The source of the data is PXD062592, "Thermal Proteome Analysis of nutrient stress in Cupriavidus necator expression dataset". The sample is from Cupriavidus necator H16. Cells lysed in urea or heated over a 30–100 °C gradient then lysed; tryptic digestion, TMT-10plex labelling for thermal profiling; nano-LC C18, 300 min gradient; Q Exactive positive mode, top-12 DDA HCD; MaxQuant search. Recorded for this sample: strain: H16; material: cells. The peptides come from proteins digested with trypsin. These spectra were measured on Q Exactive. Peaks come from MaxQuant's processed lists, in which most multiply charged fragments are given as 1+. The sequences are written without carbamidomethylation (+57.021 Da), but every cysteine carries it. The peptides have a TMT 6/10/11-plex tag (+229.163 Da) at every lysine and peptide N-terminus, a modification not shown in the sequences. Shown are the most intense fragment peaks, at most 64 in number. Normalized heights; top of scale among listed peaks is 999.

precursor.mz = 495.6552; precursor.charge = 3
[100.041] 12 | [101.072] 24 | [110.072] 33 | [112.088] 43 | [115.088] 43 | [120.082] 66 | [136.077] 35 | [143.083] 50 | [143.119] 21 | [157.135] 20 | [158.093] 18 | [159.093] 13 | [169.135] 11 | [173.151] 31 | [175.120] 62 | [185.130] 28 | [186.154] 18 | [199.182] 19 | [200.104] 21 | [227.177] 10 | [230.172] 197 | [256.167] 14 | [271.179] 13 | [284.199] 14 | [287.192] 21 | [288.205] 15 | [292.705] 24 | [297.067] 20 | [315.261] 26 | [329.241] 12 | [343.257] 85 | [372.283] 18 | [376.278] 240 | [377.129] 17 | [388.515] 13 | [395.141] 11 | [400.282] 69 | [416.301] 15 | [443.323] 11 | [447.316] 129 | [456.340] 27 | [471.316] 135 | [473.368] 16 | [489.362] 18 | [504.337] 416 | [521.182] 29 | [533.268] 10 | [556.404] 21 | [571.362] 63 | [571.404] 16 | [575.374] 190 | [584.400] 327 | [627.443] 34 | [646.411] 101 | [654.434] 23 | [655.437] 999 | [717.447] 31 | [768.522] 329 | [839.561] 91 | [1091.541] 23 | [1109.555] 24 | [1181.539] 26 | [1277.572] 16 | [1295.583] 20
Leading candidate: GIALALAAAGAK
Certainty: 0.99
Calculated mass: 1483.9492 Da; Error: -3.6 ppm; Cleavages seen: 11 of 11; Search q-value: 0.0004; Taxon: Cupriavidus necator
What each peak is: 655.437 (b(5)) | 504.337 (y(3)) | 768.522 (b(6)) | 584.400 (b(4)) | 376.278 (y(1)) | 230.172 (tag ion) | 575.374 (y(4)) | 471.316 (b(3)) | 447.316 (y(2)) | 646.411 (y(5)) | 839.561 (b(7)) | 400.282 (b(2)) | 143.083 (internal-AA) | 115.088 (internal-AA-28) | 627.443 (a(5)) | 717.447 (y(6)) | 185.130 (internal-IA) | 287.192 (b(1)) | 556.404 (a(4)) | 200.104 (internal-AAG) | 157.135 (internal-IA-28) | 372.283 (a(2)) | 256.167 (internal-ALA) | 443.323 (a(3))